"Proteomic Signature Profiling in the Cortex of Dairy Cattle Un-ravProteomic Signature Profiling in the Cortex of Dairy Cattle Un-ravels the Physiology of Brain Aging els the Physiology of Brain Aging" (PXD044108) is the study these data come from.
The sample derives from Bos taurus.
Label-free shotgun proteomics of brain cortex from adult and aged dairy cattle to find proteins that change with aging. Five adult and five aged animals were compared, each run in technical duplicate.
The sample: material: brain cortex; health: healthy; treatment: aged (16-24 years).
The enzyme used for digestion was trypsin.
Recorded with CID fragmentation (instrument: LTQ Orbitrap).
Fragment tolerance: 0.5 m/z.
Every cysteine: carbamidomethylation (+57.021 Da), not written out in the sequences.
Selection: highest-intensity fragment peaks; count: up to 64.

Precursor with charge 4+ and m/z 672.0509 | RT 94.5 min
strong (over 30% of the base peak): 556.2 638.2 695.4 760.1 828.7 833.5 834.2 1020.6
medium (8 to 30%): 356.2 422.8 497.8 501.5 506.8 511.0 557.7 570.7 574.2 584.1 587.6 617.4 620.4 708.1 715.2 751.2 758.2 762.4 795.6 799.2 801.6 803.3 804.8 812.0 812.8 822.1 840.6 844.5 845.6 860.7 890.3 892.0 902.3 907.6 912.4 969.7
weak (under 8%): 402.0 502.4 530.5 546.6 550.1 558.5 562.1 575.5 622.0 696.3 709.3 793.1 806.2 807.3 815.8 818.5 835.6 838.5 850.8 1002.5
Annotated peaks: 844.5 = y7, 422.8 = y7++, 638.2 = y11++, 695.4 = y12++, 760.1 = y13++, 833.5 = y14++, 556.2 = y14+++, 890.3 = y15++, 762.4 = y19+++, 828.7 = y21+++, 530.5 = b5, 907.6 = b8, 1020.6 = b9, 511.0 = b9++, 1002.5 = b9-H2O
Hits:
  DSAQKDDM[Oxidation]IFEDCGNVPSELKDR (confidence 0.99)
Error: +1.9 ppm
Protein match: Sodium/potassium-transporting ATPase subunit beta (ATP1B1, G3MWR4)
Location: 114-136
Taxon: Bos taurus
Measured neutral mass: 2684.174 Da
Stretches of unproven order: D1-S2, A3-Q4, D6-M8, C13-V16, P17-R23